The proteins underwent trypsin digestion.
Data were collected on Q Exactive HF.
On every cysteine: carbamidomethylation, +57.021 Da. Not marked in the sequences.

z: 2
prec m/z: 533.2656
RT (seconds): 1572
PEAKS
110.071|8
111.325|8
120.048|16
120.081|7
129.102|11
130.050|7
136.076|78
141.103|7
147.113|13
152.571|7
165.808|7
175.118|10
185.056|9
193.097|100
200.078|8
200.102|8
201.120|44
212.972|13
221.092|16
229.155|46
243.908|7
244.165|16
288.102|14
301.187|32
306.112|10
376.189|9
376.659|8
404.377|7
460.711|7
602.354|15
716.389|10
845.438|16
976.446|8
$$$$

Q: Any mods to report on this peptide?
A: No, there is none to report.

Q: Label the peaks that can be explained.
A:
- 147.113: y1 +K
- 244.165: y2 +P
- 301.187: y3 +G
- 602.354: y6 +STL
- 716.389: y7 +N
- 845.438: y8 +E
- 221.092: b2 +GY
- 129.102: y1-18
- 193.097: a2
- 136.076: imm Y

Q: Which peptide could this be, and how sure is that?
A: {"GYENSTLGPK": "very high"}

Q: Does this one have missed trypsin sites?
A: Missed cleavages: none.

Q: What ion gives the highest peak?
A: For m/z 193.097, the assignment is a2: the first 2 residues (GY), charge 1+, minus CO.

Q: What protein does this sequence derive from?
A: Outer membrane protein assembly factor BamA (bamA, A0AAW5R7V4, Acinetobacter junii), residues 698 to 707.

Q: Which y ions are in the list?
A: y1, y2, y3, y6, y7 and y8.